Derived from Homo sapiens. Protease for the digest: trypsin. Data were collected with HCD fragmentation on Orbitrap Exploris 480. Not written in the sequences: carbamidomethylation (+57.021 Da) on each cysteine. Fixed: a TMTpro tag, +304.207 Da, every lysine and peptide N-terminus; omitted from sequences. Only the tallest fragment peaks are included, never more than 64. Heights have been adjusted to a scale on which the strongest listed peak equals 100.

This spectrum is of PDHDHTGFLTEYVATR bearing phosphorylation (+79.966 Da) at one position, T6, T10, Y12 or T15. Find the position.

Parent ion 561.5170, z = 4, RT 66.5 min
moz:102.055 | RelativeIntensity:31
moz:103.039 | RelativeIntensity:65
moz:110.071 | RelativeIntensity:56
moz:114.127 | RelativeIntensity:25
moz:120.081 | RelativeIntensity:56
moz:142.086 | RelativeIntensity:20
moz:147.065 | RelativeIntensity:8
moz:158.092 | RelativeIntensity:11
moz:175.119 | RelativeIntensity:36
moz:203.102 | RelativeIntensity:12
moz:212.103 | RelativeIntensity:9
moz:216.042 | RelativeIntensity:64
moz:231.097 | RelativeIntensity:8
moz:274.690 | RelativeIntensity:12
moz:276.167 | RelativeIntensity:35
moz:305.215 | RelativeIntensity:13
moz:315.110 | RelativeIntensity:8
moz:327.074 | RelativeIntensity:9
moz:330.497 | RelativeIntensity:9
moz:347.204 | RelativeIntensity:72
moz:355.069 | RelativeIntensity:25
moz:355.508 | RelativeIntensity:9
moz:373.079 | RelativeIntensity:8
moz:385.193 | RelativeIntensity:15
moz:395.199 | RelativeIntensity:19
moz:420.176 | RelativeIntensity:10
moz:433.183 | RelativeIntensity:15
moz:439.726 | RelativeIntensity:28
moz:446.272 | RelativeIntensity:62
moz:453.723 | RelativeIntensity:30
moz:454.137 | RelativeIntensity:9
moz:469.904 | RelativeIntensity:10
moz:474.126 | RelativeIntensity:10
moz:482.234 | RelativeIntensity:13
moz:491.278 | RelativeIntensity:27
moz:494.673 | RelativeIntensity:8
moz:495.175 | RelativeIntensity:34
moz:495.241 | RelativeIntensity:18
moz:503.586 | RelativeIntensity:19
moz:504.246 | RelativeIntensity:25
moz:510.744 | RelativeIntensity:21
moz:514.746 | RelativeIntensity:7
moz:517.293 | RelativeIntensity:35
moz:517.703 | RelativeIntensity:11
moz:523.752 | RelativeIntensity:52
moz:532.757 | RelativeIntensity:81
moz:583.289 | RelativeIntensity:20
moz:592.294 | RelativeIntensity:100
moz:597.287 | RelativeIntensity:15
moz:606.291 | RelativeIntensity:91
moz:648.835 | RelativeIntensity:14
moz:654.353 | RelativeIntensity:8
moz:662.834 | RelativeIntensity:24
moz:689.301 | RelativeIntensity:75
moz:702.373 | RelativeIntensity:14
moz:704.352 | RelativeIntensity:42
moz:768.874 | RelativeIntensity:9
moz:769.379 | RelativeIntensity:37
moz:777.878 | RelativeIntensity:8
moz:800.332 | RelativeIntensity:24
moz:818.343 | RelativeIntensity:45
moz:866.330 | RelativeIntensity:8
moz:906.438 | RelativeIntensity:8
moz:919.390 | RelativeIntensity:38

Y12 fits y5 at 689.301, b11++ at 777.878 and y6 at 818.343; the alternative, T10, fails to. The modification must be on Y12, not on T15, to fit y2 at 276.167, y3 at 347.204 and y4 at 446.272. Modification at Y12 explains b7++ at 532.757, b8++ at 606.291 and y5 at 689.301; modification at T6 does not. The modified site is Y12, giving PDHDHTGFLTEY(ph)VATR.

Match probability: 99%
Annotation:
175.119 y1 +R
276.167 y2 +T
347.204 y3 +A
446.272 y4 +V
689.301 y5 +Y(ph)
818.343 y6 +E
919.390 y7 +T
517.293 b2 +PD
654.353 b3 +H
769.379 b4 +D
385.193 b4++
906.438 b5 +H
453.723 b5++
504.246 b6++ +T
532.757 b7++ +G
355.508 b7+++
606.291 b8++ +F
662.834 b9++ +L
777.878 b11++ +TE
158.092 y1-NH3
800.332 y6-H2O
495.241 b6-H2O++
523.752 b7-H2O++
597.287 b8-H2O++
704.352 b10-H2O++
768.874 b11-H2O++
203.102 int TE-CO
231.097 int TE
355.069 int EY(ph)-H2O
373.079 int EY(ph)
474.126 int TEY(ph)
102.055 Imm-E
110.071 Imm-H
120.081 Imm-F
216.042 Imm-Y(ph)
305.215 intact tag